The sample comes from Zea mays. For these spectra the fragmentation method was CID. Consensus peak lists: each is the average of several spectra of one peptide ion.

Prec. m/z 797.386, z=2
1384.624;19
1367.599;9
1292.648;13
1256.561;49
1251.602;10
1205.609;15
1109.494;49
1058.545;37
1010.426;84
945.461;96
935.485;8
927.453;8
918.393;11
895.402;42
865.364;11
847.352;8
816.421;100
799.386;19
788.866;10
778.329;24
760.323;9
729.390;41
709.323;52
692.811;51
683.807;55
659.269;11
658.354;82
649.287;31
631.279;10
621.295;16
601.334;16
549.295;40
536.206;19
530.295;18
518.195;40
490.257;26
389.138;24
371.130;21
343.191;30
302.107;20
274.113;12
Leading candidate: DWSFLESAGANLQR
Confidence: secure, 99%
Alternative assignments: n/a
Mods: none
Elemental formula: C70H104N20O23
Theoretical neutral mass: 1592.7583 Da
Matched intensity: 55%
Residues whose order the peaks leave open: D1-W2, N11-R14
Marked peaks: a2 at 274.113 | b2 at 302.107 | b3-H2O at 371.130 | b3 at 389.138 | b4-H2O at 518.195 | y4 at 530.295 | b4 at 536.206 | y5 at 601.334 | a5 at 621.295 | b5-H2O at 631.279 | b5 at 649.287 | y6 at 658.354 | y7 at 729.390 | b6-H2O at 760.323 | b6 at 778.329 | p-NH3++ at 788.866 | y8 at 816.421 | b7-H2O at 847.352 | b7 at 865.364 | b8-H2O at 918.393 | y9-H2O at 927.453 | y9 at 945.461 | y10 at 1058.545 | y11 at 1205.609 | y12 at 1292.648